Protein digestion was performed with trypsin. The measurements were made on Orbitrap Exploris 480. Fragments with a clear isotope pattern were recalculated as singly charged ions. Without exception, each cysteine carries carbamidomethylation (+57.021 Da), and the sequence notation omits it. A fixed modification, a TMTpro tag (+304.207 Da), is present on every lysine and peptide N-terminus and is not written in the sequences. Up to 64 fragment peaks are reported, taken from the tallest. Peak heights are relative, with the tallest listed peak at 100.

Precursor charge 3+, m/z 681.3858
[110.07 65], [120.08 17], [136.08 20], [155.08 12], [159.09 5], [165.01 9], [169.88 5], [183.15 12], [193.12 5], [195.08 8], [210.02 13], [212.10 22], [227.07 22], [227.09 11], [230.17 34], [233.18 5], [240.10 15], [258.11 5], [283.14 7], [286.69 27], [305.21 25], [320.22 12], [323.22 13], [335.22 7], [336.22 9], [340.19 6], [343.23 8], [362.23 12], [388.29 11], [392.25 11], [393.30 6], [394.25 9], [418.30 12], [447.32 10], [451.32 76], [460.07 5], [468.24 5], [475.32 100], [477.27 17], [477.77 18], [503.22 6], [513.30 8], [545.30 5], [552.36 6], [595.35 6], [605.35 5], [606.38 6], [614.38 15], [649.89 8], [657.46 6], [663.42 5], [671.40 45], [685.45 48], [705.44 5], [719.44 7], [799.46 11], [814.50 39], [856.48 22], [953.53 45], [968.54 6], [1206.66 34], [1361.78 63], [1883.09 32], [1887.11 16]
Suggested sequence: GLPLEQM[+15.9949]PGGAGYK
How sure: 90%
Modifications: oxidation on M7
Theoretical neutral mass: 2041.1163 Da
Matched intensity: 51%
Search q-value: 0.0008
Observed mass: 2041.136 Da
Order taken from the database: P3-L4, Q6-M7, G10-A11
What each peak is:
451.32 → y1
614.38 → y2
671.40 → y3
799.46 → y5
856.48 → y6
953.53 → y7
477.27 → y7²⁺
362.23 → b1
475.32 → b2
685.45 → b4
814.50 → b5
447.32 → a2
657.46 → a4
155.08 → internal PG
212.10 → internal PGG
240.10 → internal EQ-H2O
258.11 → internal EQ
283.14 → internal PGGA
340.19 → internal PLE
468.24 → internal PLEQ
503.22 → internal PGGAGY
136.08 → imm. Y
305.21 → cleaved tag
477.77 → y7²⁺ iso1